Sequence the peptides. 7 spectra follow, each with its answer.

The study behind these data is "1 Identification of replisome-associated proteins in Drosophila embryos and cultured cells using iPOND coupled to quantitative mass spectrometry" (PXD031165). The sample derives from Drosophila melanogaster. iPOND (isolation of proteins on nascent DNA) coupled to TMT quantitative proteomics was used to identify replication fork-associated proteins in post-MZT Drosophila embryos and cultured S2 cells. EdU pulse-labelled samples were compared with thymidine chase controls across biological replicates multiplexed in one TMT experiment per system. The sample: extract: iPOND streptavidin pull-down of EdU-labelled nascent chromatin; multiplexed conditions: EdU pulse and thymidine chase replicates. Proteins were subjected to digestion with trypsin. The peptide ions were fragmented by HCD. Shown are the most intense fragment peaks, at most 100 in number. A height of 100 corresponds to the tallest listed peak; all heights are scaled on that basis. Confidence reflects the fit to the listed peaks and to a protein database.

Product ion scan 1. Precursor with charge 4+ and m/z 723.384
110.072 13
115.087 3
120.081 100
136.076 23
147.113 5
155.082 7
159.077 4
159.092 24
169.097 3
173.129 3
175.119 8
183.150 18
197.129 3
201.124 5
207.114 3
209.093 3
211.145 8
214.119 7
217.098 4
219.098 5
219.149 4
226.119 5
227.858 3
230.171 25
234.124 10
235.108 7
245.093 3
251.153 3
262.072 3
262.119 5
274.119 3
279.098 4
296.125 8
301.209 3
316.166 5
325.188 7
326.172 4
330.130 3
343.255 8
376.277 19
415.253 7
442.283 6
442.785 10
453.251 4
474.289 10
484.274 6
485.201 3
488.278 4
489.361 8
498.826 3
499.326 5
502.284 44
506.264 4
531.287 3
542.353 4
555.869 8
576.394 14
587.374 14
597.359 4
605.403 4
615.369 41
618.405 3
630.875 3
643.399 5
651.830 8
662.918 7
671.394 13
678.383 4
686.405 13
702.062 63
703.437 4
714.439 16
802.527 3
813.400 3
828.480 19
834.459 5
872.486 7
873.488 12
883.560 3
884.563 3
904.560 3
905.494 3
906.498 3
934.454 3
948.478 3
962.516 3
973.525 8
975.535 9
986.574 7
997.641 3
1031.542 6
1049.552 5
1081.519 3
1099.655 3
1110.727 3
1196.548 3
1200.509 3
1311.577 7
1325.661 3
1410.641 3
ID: (+229.16)-LAQEYAGSFALTEPGAGSDAFSLK(+229.16) as its M+2 isotope
Certainty: 0.90
Not ruled out: none in contention
Ions assigned:
- 376.277: y1 +K(+229.16)
- 489.361: y2 +L
- 576.394: y3 +S
- 343.255: b1 +(+229.16)-L
- 542.353: b3 +AQ
- 671.394: b4 +E
- 834.459: b5 +Y
- 905.494: b6 +A
- 962.516: b7 +G
- 1049.552: b8 +S
- 1031.542: b8-H2O
- 643.399: a4
- 226.119: int. PGA
- 485.201: int. PGAGSD
- 120.081: Imm-F
- 136.076: Imm-Y
- 230.171: whole tag
- 906.498: b6 iso1

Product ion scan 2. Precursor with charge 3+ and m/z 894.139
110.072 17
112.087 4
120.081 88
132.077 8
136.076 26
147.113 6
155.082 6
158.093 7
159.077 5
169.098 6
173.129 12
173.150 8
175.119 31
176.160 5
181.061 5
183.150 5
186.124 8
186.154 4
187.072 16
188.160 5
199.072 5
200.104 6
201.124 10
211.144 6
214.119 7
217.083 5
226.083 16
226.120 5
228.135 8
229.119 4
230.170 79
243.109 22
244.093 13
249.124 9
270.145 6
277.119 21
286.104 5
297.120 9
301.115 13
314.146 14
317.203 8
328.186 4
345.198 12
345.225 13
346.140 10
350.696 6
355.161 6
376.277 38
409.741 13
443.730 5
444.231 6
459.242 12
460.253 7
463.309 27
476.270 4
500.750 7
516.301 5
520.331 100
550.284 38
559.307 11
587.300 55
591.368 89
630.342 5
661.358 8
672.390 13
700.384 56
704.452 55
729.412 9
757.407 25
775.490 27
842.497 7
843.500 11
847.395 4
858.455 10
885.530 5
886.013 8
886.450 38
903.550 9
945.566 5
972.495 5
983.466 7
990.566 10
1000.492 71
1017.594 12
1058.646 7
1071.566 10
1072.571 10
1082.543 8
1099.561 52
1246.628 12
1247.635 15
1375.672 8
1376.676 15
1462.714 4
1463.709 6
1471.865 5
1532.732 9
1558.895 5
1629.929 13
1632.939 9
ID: (+229.16)-DNQLGENVFESSLNQALAGSK(+229.16) as its M+1 isotope
Certainty: 0.99
Not ruled out: none in contention
Ions assigned:
- 376.277: y1 +K(+229.16)
- 463.309: y2 +S
- 520.331: y3 +G
- 591.368: y4 +A
- 704.452: y5 +L
- 775.490: y6 +A
- 903.550: y7 +Q
- 1017.594: y8 +N
- 345.198: b1 +(+229.16)-D
- 459.242: b2 +N
- 587.300: b3 +Q
- 700.384: b4 +L
- 757.407: b5 +G
- 886.450: b6 +E
- 1000.492: b7 +N
- 1099.561: b8 +V
- 1246.628: b9 +F
- 1375.672: b10 +E
- 1462.714: b11 +S
- 885.530: y7-H2O
- 983.466: b7-NH3
- 1082.543: b8-NH3
- 317.203: a1
- 559.307: a3
- 672.390: a4
- 729.412: a5
- 858.455: a6
- 972.495: a7
- 1071.566: a8
- 159.077: int. GE-CO
- 173.129: int. SL-CO
- 186.124: int. NV-CO
- 187.072: int. GE
- 199.072: int. ES-H2O
- 200.104: int. QA
- 201.124: int. SL
- 214.119: int. NV
- 217.083: int. ES
- 226.083: int. EN-H2O
- 228.135: int. LN
- 243.109: int. NQ
- 244.093: int. EN
- 249.124: int. FE-CO
- 277.119: int. FE
- 301.115: int. GEN
- 314.146: int. NQA
- 120.081: Imm-F
- 230.170: whole tag
- 1072.571: a8 iso1
- 1247.635: b9 iso1
- 1376.676: b10 iso1
- 1463.709: b11 iso1

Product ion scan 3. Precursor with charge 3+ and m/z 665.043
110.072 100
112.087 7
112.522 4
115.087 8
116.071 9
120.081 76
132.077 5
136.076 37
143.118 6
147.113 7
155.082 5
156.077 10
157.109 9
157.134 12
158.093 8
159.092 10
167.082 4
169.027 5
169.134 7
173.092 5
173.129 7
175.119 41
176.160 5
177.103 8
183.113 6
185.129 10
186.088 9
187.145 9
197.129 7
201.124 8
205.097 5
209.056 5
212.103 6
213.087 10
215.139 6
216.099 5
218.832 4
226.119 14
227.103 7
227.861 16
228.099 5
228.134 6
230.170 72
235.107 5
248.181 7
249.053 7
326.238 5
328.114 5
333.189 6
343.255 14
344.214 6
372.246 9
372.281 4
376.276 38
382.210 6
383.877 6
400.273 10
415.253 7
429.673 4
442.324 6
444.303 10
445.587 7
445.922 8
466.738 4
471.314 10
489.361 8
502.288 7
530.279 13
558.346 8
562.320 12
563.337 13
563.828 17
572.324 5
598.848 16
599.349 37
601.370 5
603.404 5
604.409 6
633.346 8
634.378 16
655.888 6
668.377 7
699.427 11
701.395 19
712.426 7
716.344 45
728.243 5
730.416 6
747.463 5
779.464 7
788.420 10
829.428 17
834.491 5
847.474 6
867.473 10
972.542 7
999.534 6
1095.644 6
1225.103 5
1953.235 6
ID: (+229.16)-NADADLLGFNQNLK(+229.16) as its M+2 isotope
Certainty: 0.90
Not ruled out: none in contention
Ions assigned:
- 376.276: y1 +K(+229.16)
- 489.361: y2 +L
- 603.404: y3 +N
- 344.214: b1 +(+229.16)-N
- 415.253: b2 +A
- 530.279: b3 +D
- 716.344: b5 +AD
- 829.428: b6 +L
- 999.534: b8 +LG
- 502.288: a3
- 120.081: Imm-F
- 230.170: whole tag
- 604.409: y3 iso1

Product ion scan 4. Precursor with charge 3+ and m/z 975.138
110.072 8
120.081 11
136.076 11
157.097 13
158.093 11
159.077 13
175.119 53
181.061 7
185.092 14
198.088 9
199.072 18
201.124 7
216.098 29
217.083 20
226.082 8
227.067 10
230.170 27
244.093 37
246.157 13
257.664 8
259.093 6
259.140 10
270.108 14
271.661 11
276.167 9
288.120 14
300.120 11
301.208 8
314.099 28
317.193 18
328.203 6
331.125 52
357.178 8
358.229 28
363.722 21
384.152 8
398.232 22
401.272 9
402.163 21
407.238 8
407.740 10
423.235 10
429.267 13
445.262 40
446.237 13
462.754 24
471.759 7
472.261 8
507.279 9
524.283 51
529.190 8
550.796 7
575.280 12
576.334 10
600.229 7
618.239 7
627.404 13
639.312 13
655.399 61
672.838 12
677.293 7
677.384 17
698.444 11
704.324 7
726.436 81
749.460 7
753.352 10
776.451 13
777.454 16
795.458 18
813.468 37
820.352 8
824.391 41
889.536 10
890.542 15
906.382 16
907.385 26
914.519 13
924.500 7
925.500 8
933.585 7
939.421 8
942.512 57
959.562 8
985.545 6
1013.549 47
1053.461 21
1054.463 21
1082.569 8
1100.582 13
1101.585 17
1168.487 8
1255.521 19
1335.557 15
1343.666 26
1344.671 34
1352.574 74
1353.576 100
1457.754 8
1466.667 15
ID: (+229.16)-QSPLASEASQDLLPSDNDANDTFTR as its M+2 isotope
Certainty: 0.99
Not ruled out: none in contention
Ions assigned:
- 175.119: y1 +R
- 276.167: y2 +T
- 423.235: y3 +F
- 524.283: y4 +T
- 639.312: y5 +D
- 753.352: y6 +N
- 824.391: y7 +A
- 939.421: y8 +D
- 1053.461: y9 +N
- 1168.487: y10 +D
- 1255.521: y11 +S
- 1352.574: y12 +P
- 358.229: b1 +(+229.16)-Q
- 445.262: b2 +S
- 655.399: b4 +PL
- 726.436: b5 +A
- 813.468: b6 +S
- 942.512: b7 +E
- 1013.549: b8 +A
- 1100.582: b9 +S
- 1343.666: b11 +QD
- 158.093: y1-NH3
- 259.140: y2-NH3
- 1335.557: y12-NH3
- 795.458: b6-H2O
- 924.500: b7-H2O
- 1082.569: b9-H2O
- 627.404: a4
- 698.444: a5
- 914.519: a7
- 157.097: int. SP-CO
- 159.077: int. AS
- 185.092: int. SP
- 198.088: int. SQ-H2O
- 199.072: int. SE-H2O
- 216.098: int. SQ
- 217.083: int. SE
- 244.093: int. QD
- 270.108: int. ASE-H2O
- 288.120: int. ASE
- 300.120: int. PSD
- 331.125: int. SQD
- 357.178: int. QDL
- 402.163: int. ASQD
- 529.190: int. PSDND
- 600.229: int. PSDNDA
- 120.081: Imm-F
- 230.170: whole tag
- 925.500: b7-H2O iso1
- 1054.463: y9 iso1
- 1101.585: b9 iso1
- 1344.671: b11 iso1
- 1353.576: y12 iso1

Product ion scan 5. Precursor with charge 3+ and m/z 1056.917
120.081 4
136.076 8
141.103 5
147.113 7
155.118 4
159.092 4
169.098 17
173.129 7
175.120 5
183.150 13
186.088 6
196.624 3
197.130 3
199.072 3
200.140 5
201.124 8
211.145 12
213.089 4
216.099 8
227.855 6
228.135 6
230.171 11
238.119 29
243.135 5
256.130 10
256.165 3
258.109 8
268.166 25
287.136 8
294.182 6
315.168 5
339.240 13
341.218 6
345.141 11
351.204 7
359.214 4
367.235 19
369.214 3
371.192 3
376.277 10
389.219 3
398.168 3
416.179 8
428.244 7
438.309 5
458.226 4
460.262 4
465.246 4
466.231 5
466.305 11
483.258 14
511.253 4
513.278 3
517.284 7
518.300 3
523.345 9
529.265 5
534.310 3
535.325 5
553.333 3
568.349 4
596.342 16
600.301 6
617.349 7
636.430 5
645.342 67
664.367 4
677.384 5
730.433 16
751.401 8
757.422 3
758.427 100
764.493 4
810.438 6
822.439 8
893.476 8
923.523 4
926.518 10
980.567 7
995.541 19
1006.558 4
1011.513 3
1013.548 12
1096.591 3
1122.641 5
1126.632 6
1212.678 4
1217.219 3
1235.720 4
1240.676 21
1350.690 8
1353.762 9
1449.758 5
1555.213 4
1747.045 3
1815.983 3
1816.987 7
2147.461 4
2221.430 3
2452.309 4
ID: ETGQIPASINIPLGVVSQELAASEQLFK(+229.16)
Certainty: 0.90
Not ruled out: none in contention
Ions assigned:
- 376.277: y1 +K(+229.16)
- 523.345: y2 +F
- 636.430: y3 +L
- 764.493: y4 +Q
- 980.567: y6 +SE
- 1122.641: y8 +AA
- 1235.720: y9 +L
- 416.179: b4
- 529.265: b5 +I
- 1011.513: b10
- 213.089: b2-H2O
- 398.168: b4-H2O
- 511.253: b5-H2O
- 120.081: Imm-F
- 230.171: whole tag

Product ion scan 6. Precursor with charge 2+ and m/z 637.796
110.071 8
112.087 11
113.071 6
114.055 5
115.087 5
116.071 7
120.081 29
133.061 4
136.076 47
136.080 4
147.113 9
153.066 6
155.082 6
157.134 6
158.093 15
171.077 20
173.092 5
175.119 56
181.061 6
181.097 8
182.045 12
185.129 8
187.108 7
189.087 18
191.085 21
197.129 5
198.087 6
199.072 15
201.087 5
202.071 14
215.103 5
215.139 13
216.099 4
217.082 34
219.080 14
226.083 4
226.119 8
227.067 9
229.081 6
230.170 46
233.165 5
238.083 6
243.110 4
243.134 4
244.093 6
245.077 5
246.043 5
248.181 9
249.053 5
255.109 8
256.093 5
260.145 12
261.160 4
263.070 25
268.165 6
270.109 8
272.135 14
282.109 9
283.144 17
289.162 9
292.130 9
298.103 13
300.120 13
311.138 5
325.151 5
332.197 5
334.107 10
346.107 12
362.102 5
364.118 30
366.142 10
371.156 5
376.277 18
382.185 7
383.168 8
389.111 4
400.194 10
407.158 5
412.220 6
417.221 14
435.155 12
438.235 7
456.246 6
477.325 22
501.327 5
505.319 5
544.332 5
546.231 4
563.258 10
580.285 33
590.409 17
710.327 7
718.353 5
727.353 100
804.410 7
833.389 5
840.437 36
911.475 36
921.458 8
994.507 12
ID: TDM(+15.99)AIFYQNR
Certainty: 0.99
Not ruled out: none in contention
Ions assigned:
- 175.119: y1 +R
- 289.162: y2 +N
- 417.221: y3 +Q
- 580.285: y4 +Y
- 727.353: y5 +F
- 840.437: y6 +I
- 911.475: y7 +A
- 217.082: b2 +TD
- 364.118: b3 +M(+15.99)
- 435.155: b4 +A
- 158.093: y1-NH3
- 272.135: y2-NH3
- 400.194: y3-NH3
- 563.258: y4-NH3
- 710.327: y5-NH3
- 994.507: y8-CH4SO
- 199.072: b2-H2O
- 300.120: b3-CH4SO
- 346.107: b3-H2O
- 371.156: b4-CH4SO
- 189.087: a2
- 407.158: a4
- 157.134: int. AI-CO
- 185.129: int. AI
- 191.085: int. M(+15.99)A-CO
- 219.080: int. M(+15.99)A
- 233.165: int. IF-CO
- 243.110: int. QN
- 261.160: int. IF
- 263.070: int. DM(+15.99)
- 283.144: int. FY-CO
- 292.130: int. YQ
- 311.138: int. FY
- 332.197: int. AIF
- 334.107: int. DM(+15.99)A
- 112.087: Imm-R-NH3
- 120.081: Imm-F
- 136.076: Imm-Y

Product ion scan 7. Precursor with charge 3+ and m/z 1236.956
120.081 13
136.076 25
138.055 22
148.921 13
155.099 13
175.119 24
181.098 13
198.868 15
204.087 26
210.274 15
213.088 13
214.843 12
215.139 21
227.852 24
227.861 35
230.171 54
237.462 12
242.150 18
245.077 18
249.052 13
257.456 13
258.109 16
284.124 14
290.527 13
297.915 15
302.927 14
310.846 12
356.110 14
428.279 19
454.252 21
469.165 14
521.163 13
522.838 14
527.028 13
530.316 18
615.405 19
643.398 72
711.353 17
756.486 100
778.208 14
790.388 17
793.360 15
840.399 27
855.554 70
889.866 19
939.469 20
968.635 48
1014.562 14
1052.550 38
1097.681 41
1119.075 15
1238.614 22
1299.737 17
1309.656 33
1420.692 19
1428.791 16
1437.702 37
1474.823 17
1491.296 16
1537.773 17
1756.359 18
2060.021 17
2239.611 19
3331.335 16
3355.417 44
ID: (+229.16)-VNSLIVLESDEEEDEQLVQAADLVEQEHAAR as its M+1 isotope
Certainty: 0.99
Not ruled out: none in contention
Ions assigned:
- 175.119: y1 +R
- 454.252: y4 +HAA
- 711.353: y6 +QE
- 840.399: y7 +E
- 939.469: y8 +V
- 1052.550: y9 +L
- 1238.614: y11 +AD
- 1309.656: y12 +A
- 1437.702: y13 +Q
- 530.316: b3 +(+229.16)-VNS
- 643.398: b4 +L
- 756.486: b5 +I
- 855.554: b6 +V
- 968.635: b7 +L
- 1097.681: b8 +E
- 1299.737: b10 +SD
- 1428.791: b11 +E
- 1420.692: y13-NH3
- 615.405: a4
- 242.150: int. QL
- 245.077: int. DE
- 258.109: int. EQ
- 230.171: whole tag